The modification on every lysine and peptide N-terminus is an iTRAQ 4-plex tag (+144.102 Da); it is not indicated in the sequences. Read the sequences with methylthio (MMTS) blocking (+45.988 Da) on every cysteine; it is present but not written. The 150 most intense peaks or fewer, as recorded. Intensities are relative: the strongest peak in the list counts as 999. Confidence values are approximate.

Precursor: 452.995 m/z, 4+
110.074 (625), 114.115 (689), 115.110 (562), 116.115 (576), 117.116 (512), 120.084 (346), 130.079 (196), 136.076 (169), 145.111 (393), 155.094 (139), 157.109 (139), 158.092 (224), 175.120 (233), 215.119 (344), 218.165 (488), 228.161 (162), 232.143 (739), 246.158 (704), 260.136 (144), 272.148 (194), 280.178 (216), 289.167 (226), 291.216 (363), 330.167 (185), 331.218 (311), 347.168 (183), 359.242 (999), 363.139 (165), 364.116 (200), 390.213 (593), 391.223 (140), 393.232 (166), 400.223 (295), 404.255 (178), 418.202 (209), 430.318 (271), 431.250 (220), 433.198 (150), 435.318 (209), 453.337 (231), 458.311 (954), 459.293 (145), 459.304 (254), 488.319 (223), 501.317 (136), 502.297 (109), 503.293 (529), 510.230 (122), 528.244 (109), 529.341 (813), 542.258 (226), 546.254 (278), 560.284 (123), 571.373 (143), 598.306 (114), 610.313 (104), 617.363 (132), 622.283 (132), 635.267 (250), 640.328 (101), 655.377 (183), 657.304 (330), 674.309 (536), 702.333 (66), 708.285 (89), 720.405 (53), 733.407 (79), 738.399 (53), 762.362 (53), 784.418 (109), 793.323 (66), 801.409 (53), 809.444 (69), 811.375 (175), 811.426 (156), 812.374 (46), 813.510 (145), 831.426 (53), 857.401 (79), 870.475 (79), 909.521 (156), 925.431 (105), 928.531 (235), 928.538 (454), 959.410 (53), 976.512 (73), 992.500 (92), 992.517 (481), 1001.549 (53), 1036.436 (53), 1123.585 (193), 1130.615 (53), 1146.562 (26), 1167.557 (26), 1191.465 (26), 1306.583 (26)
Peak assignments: 175.120 y1 +R, 232.143 y2 +G, 347.168 y3 +D, 418.202 y4 +A, 546.254 y5 +Q, 674.309 y6 +Q, 811.375 y7 +H, 925.431 y8 +N, 1167.557 y10 +LE, 246.158 b1 +T, 359.242 b2 +L, 458.311 b3 +V, 529.341 b4 +A, 157.109 y1-H2O, 158.092 y1-NH3, 528.244 y5-H2O, 657.304 y6-NH3, 1036.436 y9-H2O, 218.165 a1, 430.318 a3, 110.074 immonium H, 145.111 cleaved tag, 114.115 tag reporter, 115.110 tag reporter, 116.115 tag reporter, 117.116 tag reporter, 812.374 y7 isotope
Putative peptide: TLVALLENHQQADGR [near certain, 99%]
Matched intensity: 48%; Bonds covered: 13 of 14; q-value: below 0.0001; Source protein: Serine--tRNA ligase (serS, B5EMC5); Stretches of unproven order: L6-E7

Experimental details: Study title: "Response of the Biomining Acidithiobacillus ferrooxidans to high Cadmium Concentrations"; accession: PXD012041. The sample was sourced from Acidithiobacillus ferrooxidans ATCC 53993. Recorded for this sample: strain: ATCC 53993; material: cells; itraq mix: control (114), adapted to 100 mM CdSO4 (115), 60 min shock in 75 mM CdSO4 (116). The sample was digested using trypsin. The spectra were recorded on TripleTOF 5600.